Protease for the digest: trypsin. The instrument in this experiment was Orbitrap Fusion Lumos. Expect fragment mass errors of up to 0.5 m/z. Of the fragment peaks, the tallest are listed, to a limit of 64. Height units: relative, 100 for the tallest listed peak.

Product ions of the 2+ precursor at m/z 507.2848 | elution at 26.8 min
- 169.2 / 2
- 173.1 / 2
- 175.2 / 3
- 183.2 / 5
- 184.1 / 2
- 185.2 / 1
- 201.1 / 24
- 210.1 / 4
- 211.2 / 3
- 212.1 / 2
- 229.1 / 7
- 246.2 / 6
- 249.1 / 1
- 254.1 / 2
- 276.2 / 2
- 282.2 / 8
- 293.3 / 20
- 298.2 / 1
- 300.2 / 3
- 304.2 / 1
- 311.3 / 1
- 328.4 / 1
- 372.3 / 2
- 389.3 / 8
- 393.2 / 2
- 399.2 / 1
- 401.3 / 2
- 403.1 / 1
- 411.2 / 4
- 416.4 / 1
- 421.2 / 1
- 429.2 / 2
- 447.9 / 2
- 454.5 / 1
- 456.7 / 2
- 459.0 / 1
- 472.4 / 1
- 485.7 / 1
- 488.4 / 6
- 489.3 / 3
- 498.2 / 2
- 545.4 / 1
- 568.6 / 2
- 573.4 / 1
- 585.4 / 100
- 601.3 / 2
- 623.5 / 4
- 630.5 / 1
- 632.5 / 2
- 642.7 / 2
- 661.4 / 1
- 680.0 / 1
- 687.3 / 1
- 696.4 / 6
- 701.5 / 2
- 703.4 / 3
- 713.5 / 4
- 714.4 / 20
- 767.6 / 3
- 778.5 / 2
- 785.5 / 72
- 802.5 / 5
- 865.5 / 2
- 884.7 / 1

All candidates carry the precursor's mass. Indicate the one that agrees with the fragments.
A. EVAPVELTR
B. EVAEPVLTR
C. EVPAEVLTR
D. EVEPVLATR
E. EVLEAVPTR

Answer: B

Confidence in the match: 0.99
Ions assigned:
y1	175.2
a2	201.1
b2	229.1
y2	276.2
b3-H2O	282.2
y5^2	293.3
b3	300.2
y3	389.3
a4	401.3
b4-H2O	411.2
y4	488.4
y4+i	489.3
y5	585.4
y6-H2O	696.4
y6	714.4
y7-H2O	767.6
y7	785.5